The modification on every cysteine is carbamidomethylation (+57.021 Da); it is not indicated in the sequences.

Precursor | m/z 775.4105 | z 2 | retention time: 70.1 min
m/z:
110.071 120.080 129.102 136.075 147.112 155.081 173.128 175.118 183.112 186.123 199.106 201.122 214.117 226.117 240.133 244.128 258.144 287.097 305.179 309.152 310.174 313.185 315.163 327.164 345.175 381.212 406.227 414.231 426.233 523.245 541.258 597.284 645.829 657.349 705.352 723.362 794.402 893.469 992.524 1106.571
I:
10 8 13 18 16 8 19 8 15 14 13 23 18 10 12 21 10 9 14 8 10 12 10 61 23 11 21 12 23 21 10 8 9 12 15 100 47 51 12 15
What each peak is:
147.112  y1
305.179  y3
406.227  y4
723.362  y7
794.402  y8
893.469  y9
992.524  y10
1106.571  y11
244.128  b3
345.175  b4
657.349  b7
129.102  y1-H2O
705.352  y7-H2O
226.117  b3-H2O
327.164  b4-H2O
426.233  b5-H2O
541.258  b6-NH3
155.081  internal PG
173.128  internal VT-CO
183.112  internal VT-H2O
186.123  internal VN-CO
201.122  internal VT
214.117  internal VN
240.133  internal GVT-H2O
258.144  internal GVT
313.185  internal VNV
315.163  internal TVN
414.231  internal VTVN
136.075  Y immonium
Top candidate: SGVTVNVVAPGYTGTK
Match probability: 99%
Modifications: none
Formula: C68H112N18O23
Theoretical neutral mass: 1548.8148 Da
Precursor error: -5.4 ppm
Explained intensity: 85%
Measured neutral mass: 1548.806 Da

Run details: Protease for the digest: trypsin. Data were collected with HCD fragmentation on Q Exactive.